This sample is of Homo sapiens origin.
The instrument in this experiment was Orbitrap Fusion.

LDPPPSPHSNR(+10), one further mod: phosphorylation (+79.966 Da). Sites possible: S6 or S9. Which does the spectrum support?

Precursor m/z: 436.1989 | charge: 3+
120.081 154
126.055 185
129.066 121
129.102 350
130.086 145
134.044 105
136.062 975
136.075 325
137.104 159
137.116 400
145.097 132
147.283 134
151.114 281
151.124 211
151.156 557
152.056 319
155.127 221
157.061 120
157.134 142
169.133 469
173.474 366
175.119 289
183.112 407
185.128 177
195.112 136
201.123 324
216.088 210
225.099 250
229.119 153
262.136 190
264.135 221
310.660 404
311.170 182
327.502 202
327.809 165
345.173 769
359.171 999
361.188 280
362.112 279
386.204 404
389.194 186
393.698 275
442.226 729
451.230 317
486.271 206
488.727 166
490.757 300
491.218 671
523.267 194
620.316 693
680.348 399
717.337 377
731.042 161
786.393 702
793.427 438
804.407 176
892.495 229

The modification resides on S6; written in full, LDPPPS(ph)PHSNR(+10). The ion evidence from y5++ at 310.660, y3+ at 386.204 and y5+ at 620.316 matches a modified S6 and not a modification on S9.

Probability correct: 0.99
Fragment matches: 185.128 y1+, 201.123 a2+, 229.119 b2+, 262.136 y4++, 310.660 y5++, 327.809 y8+++, 345.173 y6-H3PO4++, 362.112 int(PPS(ph)), 386.204 y3+, 393.698 y7-H3PO4++, 442.226 y8-H3PO4++, 490.757 y9-H3PO4++, 491.218 y8++, 523.267 y4+, 620.316 y5+, 786.393 y7-H3PO4+